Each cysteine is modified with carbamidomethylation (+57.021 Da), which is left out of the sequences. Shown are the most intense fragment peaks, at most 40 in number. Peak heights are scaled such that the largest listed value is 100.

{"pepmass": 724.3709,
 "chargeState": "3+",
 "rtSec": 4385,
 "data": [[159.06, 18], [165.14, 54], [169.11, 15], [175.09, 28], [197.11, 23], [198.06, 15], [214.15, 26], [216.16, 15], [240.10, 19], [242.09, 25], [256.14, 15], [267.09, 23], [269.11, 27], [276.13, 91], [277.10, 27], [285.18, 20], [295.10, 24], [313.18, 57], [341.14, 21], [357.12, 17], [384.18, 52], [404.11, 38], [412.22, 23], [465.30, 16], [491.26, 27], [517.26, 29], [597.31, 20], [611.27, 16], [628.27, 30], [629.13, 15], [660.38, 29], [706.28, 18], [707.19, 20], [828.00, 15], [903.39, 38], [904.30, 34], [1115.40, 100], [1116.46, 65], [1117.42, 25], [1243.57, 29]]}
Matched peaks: [(175.09, "y(1)"), (276.13, "y(2) or b(2)"), (404.11, "b(3) or y(3)"), (491.26, "y(4)"), (517.26, "b(4)"), (597.31, "b(5)-NH3"), (611.27, "y(5)-NH3"), (628.27, "y(5)"), (629.13, "y(5) iso1"), (828.00, "y(15)++"), (903.39, "y(7)"), (1115.40, "y(9)"), (1116.46, "y(9) iso1"), (1243.57, "y(10)")]
What it could be: {"FQQLPGTGVKPDQFHSQTR": 0.98}
Modifications: none | Molecular formula: C96H147N29O29 | Theoretical neutral mass: 2170.0919 Da | Matched intensity: 45% | Protein's organism: Escherichia coli | Observed mass: 2170.091 Da | Peptide ends: one end was not made by the enzyme | Order taken from the database: F1-L4, P5-V9, P11-D12, Q13-F14, S16-T18

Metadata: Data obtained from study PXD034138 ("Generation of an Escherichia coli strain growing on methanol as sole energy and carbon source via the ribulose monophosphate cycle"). The sample was sourced from Escherichia coli. The sample: material: cells. For digestion, trypsin was used. For these measurements the instrument was Orbitrap Fusion Lumos. MS2 resolution: low (0.5 m/z tolerance).